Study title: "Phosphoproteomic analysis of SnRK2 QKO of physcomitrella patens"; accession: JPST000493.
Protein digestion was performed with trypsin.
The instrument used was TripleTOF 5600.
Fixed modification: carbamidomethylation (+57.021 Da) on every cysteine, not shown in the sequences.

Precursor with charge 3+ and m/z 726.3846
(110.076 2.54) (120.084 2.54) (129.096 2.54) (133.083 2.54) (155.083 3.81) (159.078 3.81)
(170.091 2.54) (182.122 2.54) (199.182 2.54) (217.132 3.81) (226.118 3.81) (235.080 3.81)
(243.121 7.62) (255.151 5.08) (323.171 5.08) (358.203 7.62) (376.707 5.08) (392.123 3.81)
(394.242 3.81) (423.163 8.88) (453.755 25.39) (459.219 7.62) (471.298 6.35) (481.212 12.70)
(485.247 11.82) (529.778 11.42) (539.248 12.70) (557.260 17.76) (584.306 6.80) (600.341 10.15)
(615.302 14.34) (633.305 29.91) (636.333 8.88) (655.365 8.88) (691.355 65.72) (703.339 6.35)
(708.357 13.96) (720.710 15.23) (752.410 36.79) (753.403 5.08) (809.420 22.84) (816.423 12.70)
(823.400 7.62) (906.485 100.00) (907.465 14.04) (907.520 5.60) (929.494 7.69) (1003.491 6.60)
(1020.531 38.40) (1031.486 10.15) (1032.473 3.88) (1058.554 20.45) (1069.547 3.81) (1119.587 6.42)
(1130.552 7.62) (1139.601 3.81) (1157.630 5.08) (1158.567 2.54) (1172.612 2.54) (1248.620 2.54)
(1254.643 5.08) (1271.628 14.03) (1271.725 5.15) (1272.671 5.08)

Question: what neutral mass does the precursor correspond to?
(m/z − 1.00728) × 3 = 2176.132 Da.

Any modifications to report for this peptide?
No.

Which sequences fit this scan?
ASDGKPFILEVNPGPAVFYR
Probability correct: 0.99

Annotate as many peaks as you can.
mz,ion
485.247,y3 +FYR
655.365,y5 +AV
752.410,y6 +P
376.707,y6++
809.420,y7 +G
906.485,y8 +P
1020.531,y9 +N
1119.587,y10 +V
1248.620,y11 +E
159.078,b2 +AS
459.219,b5 +DGK
703.339,b7 +PF
816.423,b8 +I
929.494,b9 +L
1058.554,b10 +E
529.778,b10++
1157.630,b11 +V
636.333,b12++ +N
1003.491,y9-NH3
539.248,b6-NH3
1139.601,b11-H2O
1254.643,b12-NH3
720.710,parent-NH3+++
226.118,int. GPA
323.171,int. PGPA
471.298,int. PFIL
600.341,int. PFILE

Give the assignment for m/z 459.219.
m/z 459.219 is b5: the first 5 residues (ASDGK), charge 1+.

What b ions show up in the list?
b2, b5, b7, b8, b9, b10, b11 and b12.

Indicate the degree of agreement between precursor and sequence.
Calculated m/z: 726.3845; error: +0.1 ppm.